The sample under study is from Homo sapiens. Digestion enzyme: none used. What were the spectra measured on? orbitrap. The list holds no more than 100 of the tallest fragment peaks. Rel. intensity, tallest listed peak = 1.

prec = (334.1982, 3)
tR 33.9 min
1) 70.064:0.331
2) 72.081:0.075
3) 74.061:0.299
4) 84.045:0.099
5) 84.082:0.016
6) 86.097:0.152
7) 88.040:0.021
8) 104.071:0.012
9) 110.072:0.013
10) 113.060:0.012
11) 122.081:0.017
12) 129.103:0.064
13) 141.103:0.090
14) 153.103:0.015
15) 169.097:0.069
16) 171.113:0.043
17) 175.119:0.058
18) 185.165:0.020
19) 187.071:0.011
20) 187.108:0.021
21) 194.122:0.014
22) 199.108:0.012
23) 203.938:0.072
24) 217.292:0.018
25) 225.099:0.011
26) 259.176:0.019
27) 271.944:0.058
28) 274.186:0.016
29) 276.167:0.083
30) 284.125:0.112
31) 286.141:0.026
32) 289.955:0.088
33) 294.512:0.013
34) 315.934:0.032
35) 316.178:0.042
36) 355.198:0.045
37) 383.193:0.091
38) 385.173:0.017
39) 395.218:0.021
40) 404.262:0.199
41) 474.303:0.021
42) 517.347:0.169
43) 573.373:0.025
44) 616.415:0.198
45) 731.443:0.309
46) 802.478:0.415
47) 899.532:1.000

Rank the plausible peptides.
TPADVIKTR
Confidence: 99%

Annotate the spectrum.
Imm-P 70.064; Imm-V 72.081; a1 74.061; Imm-K-NH3 84.082; Imm-L/I 86.097; Imm-D 88.040; internal-PA-CO 141.103; internal-PA 169.097; a2 171.113; y1 175.119; internal-AD 187.071; y3-NH3²⁺ 194.122; b2 199.108; y4²⁺ 259.176; y2 276.167; internal-PAD 284.125; internal-ADV 286.141; internal-PADV 383.193; b4 385.173; y3 404.262; y4 517.347; y5 616.415; y6 731.443; y7 802.478; y8 899.532

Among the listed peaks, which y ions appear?
y1, y2, y3, y4, y5, y6, y7 and y8.

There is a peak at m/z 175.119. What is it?
For m/z 175.119, the assignment is y1: the last residue (R), charge 1+.